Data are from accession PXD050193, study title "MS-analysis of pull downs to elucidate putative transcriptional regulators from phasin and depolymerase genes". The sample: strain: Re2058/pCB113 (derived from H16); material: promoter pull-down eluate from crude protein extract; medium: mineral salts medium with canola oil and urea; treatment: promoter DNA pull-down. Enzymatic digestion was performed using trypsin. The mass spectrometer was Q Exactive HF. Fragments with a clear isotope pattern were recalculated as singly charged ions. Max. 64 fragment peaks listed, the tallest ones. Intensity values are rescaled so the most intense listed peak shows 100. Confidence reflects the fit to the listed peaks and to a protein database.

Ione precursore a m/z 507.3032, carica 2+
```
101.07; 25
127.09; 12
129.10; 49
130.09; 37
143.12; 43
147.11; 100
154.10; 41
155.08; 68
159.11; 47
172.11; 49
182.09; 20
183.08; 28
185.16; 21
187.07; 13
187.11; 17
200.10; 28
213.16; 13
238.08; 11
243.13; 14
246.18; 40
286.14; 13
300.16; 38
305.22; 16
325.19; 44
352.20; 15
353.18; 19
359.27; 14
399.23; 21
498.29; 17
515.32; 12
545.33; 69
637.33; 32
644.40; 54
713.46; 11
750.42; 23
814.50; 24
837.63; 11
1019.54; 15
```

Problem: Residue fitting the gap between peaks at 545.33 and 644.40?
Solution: The gap amounts to 99.07; the matching residue is valine (V) at residue mass 99.07.

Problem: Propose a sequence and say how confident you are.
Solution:
1) QAGLVGELVK: 99%

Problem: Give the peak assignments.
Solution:
a1 101.07
y1-H2O 129.10
y1-NH3 130.09
y1 147.11
a2 172.11
b2-H2O 182.09
b2-NH3 183.08
internal LV-CO 185.16
internal GE 187.07
b2 200.10
internal LV 213.16
internal EL 243.13
y2 246.18
internal VGE 286.14
internal GEL 300.16
b4-H2O 352.20
b4-NH3 353.18
y3 359.27
internal LVGE 399.23
parent-H2O++ 498.29
y5 545.33
b7-H2O 637.33
y6 644.40
b8-H2O 750.42
y8 814.50

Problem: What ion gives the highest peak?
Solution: The signal at m/z 147.11 is annotated y1: the last residue (K), charge 1+.